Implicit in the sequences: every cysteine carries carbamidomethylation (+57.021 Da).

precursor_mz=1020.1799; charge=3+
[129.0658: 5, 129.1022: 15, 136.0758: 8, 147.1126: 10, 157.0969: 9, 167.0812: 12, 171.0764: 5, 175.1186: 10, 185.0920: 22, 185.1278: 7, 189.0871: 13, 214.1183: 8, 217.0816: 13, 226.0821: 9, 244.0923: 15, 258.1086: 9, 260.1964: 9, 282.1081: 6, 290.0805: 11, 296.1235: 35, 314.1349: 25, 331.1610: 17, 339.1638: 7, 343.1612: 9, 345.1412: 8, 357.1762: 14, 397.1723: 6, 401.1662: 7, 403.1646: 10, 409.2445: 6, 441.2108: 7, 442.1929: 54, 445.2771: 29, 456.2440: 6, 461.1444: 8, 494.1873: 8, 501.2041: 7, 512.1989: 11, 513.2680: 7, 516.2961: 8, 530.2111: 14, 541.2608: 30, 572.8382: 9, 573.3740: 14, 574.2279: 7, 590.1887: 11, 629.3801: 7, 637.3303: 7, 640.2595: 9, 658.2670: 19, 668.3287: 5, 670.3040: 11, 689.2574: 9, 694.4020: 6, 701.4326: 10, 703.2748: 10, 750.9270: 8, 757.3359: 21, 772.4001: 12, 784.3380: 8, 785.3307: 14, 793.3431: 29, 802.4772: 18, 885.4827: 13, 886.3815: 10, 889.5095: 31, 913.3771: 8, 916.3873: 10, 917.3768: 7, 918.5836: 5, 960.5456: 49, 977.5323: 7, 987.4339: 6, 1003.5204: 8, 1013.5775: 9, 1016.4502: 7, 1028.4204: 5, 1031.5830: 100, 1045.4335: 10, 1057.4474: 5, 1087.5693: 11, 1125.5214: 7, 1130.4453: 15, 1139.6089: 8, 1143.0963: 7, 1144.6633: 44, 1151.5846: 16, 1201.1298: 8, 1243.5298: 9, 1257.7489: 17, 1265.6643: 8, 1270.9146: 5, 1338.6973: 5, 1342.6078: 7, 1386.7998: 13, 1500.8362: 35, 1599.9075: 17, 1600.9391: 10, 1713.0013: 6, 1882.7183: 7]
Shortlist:
1) TDPSEQVEGNCEIVNELIAASTQKGQIK - 0.90
Modified residues: only the fixed ones
Calculated monoisotopic mass: 3057.4925 Da
Explained intensity: 71%
Cleavages seen: 23 of 27
Taxon: Homo sapiens
Order not shown by the fragments: T1-D2, G9-N10, C11-E12, G25-Q26
Ion assignments: y1 at 147.1126; y2 at 260.1964; y4 at 445.2771; y5 at 573.3740; y6 at 701.4326; y7 at 802.4772; y8 at 889.5095; y9 at 960.5456; y10 at 1031.5830; y10++ at 516.2961; y11 at 1144.6633; y11++ at 572.8382; y12 at 1257.7489; y12++ at 629.3801; y13 at 1386.7998; y14 at 1500.8362; y14++ at 750.9270; y15 at 1599.9075; y16 at 1713.0013; y21++ at 1151.5846; y22++ at 1201.1298; b2 at 217.0816; b3 at 314.1349; b4 at 401.1662; b5 at 530.2111; b6 at 658.2670; b7 at 757.3359; b8 at 886.3815; b10 at 1057.4474; y1-H2O at 129.1022; y10-H2O at 1013.5775; b3-H2O at 296.1235; b5-H2O at 512.1989; b6-H2O at 640.2595; a2 at 189.0871; internal-PS-CO at 157.0969; internal-PS-H2O at 167.0812; internal-PS at 185.0920; internal-IA at 185.1278; internal-VN at 214.1183; internal-NE-H2O at 226.0821; internal-NE at 244.0923; internal-EQ at 258.1086; internal-CE at 290.0805; internal-AAST at 331.1610; internal-EQV-H2O at 339.1638; internal-VNE at 343.1612; internal-SEQ at 345.1412; internal-EQV at 357.1762; internal-CEI at 403.1646; internal-PSEQ at 442.1929; internal-EIVN at 456.2440; internal-EGNC at 461.1444; internal-PSEQV at 541.2608; internal-PSEQVE at 670.3040

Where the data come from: Sample organism: Homo sapiens. Recorded for this sample: clinical group: histologically normal; time: fetal; material: ovary; extract: basic reversed-phase peptide fractionation; method: basic reversed-phase fractionation, LTQ Orbitrap Elite; fraction: 24. The enzyme used for digestion was trypsin. Fragmented by HCD.